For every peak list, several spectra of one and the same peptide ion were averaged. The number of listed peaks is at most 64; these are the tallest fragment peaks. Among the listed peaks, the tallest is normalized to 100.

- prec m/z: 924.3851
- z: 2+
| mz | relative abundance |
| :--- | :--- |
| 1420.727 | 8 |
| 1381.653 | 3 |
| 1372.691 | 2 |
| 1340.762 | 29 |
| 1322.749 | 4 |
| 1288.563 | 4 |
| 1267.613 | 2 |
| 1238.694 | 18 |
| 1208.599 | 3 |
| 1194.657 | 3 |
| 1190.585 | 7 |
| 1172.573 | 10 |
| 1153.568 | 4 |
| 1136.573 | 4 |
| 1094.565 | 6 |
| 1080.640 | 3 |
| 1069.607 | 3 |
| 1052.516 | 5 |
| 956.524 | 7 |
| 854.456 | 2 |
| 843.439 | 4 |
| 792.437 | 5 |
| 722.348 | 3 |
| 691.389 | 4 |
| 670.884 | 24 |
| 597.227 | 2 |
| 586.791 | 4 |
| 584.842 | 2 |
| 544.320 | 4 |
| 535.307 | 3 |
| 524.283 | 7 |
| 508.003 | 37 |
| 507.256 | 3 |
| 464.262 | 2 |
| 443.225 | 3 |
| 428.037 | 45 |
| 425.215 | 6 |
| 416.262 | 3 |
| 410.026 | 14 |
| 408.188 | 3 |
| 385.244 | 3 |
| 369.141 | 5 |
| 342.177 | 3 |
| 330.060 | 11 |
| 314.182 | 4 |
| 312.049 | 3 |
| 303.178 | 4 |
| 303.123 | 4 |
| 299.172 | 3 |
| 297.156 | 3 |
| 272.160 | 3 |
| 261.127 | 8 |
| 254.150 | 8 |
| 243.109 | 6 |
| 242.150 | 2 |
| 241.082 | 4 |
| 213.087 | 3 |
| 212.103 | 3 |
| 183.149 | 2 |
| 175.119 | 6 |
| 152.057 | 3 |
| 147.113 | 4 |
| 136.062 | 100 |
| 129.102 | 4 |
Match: (+42.01)-S(+79.97)EQNNTEMTFQIQR, probability 90%
Calculated monoisotopic mass: 1846.7557 Da; Cleavages seen: 10 of 13; Order not shown by the fragments: S1-Q3, E7-M8
Ion assignments: 175.119 y1 | 792.437 y6 | 369.141 b3-H3PO4 | 1052.516 y8 | 303.178 y2 | 1153.568 y9 | 544.320 y4 | 241.082 b2-H3PO4 | 691.389 y5 | 1381.653 y11 | 416.262 y3 | 1267.613 y10 | 597.227 b5-H3PO4

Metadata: The sample derives from Escherichia coli. Peptide fragmentation: HCD.